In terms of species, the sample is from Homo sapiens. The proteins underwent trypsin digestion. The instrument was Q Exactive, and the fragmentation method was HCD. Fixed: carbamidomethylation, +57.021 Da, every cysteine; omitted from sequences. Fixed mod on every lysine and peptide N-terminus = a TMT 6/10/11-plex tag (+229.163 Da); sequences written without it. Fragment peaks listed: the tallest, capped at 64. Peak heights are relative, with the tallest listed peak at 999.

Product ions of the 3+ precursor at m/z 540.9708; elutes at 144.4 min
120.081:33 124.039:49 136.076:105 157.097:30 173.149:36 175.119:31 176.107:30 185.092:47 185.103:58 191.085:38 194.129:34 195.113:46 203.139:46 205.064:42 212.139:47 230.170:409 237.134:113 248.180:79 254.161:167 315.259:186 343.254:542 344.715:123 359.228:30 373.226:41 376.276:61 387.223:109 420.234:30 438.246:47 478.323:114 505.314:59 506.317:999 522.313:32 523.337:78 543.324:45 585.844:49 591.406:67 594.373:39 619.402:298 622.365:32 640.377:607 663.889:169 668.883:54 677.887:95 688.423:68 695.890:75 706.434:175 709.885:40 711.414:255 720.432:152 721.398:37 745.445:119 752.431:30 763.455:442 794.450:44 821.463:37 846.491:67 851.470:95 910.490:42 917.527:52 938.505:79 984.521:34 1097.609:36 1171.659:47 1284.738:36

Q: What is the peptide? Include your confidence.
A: IYISGM[Oxidation]APRPSLA (prob. 0.99)

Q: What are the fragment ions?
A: 203.139 = y2, 387.223 = y4, 543.324 = y5, 640.377 = y6, 711.414 = y7, 343.254 = b1, 506.317 = b2, 619.402 = b3, 706.434 = b4, 763.455 = b5, 910.490 = b6, 709.885 = b11^2, 622.365 = y6-18, 794.450 = y8-64, 851.470 = y9-64, 938.505 = y10-64, 688.423 = b4-18, 745.445 = b5-18, 846.491 = b6-64, 917.527 = b7-64, 315.259 = a1, 478.323 = a2, 591.406 = a3, 157.097 = int. PS-28, 185.092 = int. PS, 205.064 = int. GM[Oxidation], 254.161 = int. PR, 438.246 = int. PRPS, 136.076 = imm(Y), 230.170 = intact tag